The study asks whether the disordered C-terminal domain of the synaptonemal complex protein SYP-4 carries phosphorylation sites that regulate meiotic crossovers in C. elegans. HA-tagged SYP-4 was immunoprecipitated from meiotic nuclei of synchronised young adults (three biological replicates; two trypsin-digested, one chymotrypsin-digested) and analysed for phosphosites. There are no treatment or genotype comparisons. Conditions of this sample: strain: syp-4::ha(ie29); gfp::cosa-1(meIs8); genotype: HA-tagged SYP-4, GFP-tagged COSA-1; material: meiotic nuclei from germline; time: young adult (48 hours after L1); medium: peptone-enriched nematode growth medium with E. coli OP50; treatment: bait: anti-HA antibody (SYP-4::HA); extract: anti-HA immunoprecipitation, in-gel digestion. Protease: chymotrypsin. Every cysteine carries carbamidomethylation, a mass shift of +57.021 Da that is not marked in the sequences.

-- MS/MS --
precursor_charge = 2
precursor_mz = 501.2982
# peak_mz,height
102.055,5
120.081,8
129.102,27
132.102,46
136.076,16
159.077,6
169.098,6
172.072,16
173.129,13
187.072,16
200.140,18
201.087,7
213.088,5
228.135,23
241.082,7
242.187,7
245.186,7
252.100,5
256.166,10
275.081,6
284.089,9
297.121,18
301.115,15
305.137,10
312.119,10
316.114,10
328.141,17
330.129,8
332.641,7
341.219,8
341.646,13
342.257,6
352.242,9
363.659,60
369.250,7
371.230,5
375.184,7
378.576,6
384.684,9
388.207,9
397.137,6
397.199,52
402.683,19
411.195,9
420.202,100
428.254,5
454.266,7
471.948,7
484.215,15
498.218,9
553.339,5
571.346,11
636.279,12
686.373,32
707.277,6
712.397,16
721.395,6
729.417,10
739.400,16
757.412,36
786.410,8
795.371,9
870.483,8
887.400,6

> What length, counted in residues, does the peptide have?
The peptide has 9 residues.

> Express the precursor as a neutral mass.
Subtract 1.00728 from the m/z and multiply the result by 2: 1000.582 Da.

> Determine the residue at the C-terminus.
The residue is leucine or isoleucine (L/I).

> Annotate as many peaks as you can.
{"y1": 132.102, "y2": 245.186, "b2": 242.187, "b3": 371.230, "b5": 571.346, "b6": 686.373, "b7": 757.412, "b4-H2O": 454.266, "b5-H2O": 553.339, "b7-H2O": 739.400, "a7": 729.417, "imm. E": 102.055}

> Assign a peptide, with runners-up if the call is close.
- KLETVDALL, probability 99%

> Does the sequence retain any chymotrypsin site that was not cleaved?
After L2 and L8; 2 in total.

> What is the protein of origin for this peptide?
Uncharacterized protein ZK1073.1 (ZK1073.1, O02485), residues 220 to 228.

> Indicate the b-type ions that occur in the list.
b2, b3, b5, b6 and b7.

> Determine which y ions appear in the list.
y1 and y2.